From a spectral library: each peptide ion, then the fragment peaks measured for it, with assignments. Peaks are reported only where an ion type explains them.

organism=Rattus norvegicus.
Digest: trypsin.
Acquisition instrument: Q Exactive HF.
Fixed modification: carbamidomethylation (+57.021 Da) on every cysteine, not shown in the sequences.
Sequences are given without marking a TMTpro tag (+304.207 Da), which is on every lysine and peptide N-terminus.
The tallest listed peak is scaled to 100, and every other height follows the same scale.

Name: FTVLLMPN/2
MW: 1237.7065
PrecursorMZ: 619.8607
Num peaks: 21
120.081 4 immonium F
201.106 1 int(MP-CO)
213.087 15 y2-NH3+
229.101 1 int(MP)
230.113 98 y2+
305.214 4 whole tag
361.154 5 y3+
424.288 3 a1+
452.283 13 b1+
525.335 1 a2+
535.320 4 b2-H2O+
553.330 23 b2+
624.404 8 a3+
634.388 9 b3-H2O+
652.399 65 b3+
737.488 7 a4+
747.472 1 b4-H2O+
765.483 100 b4+
850.572 5 a5+
878.566 42 b5+
1009.608 3 b6+
How sure: almost certain

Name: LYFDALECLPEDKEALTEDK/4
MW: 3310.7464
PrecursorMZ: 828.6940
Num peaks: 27
120.081 7 immonium F
263.103 5 int(FD)
305.214 6 whole tag
418.298 10 b1+
451.320 17 y1+
566.347 16 y2+
581.362 16 b2+
695.390 12 y3+
728.430 9 b3+
774.432 8 int(PEDK)
796.437 22 y4+
843.457 51 b4+
903.474 14 int(PEDKE)
909.521 10 y5+
914.494 94 b5+
974.511 15 int(PEDKEA)
980.559 6 y6+
1027.578 29 b6+
1156.621 26 b7+
1316.654 9 b8+
1541.903 10 y8+
1656.925 7 y9+
1785.970 4 y10+
1865.015 9 y11-H2O+
1883.024 100 y11+
1996.110 8 y12+
2156.140 8 y13+
How sure: almost certain

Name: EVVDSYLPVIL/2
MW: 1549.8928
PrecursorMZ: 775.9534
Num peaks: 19
136.076 51 immonium Y
169.133 38 int(PV-CO)
197.128 46 int(PV)
211.144 3 int(LP)
245.186 17 y2+
305.214 4 whole tag
310.213 18 int(LPV)
406.262 3 a1+
434.257 11 b1+
441.307 16 y4+
533.326 18 b2+
632.394 21 b3+
747.421 38 b4+
806.459 3 a5+
816.442 41 b5-H2O+
834.453 65 b5+
969.521 8 a6+
979.505 12 b6-H2O+
997.516 100 b6+
How sure: almost certain